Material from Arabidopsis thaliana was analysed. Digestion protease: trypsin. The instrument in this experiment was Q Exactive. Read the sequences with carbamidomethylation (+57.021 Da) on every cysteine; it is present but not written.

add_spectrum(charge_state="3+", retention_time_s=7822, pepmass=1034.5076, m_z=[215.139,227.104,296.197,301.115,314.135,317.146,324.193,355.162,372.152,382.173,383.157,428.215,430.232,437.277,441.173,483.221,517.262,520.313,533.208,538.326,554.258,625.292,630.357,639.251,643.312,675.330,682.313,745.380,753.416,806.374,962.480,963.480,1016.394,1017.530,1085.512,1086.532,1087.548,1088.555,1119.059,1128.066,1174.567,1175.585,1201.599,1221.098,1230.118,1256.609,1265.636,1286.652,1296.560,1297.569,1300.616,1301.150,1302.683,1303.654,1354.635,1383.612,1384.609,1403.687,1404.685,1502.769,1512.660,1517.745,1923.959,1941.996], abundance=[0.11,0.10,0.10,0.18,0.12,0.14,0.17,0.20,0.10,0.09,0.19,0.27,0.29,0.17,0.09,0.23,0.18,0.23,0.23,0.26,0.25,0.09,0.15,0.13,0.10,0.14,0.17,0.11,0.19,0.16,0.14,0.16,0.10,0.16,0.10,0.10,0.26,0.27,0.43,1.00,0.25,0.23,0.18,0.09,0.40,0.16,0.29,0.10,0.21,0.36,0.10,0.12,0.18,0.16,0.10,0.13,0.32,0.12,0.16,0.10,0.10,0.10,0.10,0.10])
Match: no peptide assigned
Observed mass: 3100.501 Da